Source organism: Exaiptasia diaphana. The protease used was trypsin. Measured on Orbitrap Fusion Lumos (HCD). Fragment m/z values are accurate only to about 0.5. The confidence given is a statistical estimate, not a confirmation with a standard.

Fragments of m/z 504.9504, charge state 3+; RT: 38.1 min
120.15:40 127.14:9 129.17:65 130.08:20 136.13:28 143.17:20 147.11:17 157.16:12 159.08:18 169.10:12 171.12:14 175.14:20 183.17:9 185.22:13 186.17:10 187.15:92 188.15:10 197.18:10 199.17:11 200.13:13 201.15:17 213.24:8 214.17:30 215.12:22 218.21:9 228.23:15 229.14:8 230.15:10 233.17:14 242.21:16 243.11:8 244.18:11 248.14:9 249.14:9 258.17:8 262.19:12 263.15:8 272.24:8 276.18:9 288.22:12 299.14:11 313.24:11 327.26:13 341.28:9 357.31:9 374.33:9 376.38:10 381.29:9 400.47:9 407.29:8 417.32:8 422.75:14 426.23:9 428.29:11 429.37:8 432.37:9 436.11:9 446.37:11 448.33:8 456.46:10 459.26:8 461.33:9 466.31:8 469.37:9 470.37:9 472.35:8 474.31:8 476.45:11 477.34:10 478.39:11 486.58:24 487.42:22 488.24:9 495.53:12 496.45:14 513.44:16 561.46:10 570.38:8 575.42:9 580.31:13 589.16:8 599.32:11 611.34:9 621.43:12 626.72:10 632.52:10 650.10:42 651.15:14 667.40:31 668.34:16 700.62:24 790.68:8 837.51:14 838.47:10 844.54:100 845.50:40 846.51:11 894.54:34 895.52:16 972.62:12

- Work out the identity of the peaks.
  y1 = 175.14; a2 = 187.15; a3 = 244.18; b3 = 272.24; y7++ = 374.33; y8++ = 422.75; b5 or y4-H2O = 428.29; y4 = 446.37; y5 = 561.46; y12++ = 621.43; y13++ = 650.10; y8 = 844.54; y8 isotope = 845.50; y9 = 972.62

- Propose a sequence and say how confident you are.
  DVGGVLKPSVDVTAR
Conf.: 0.99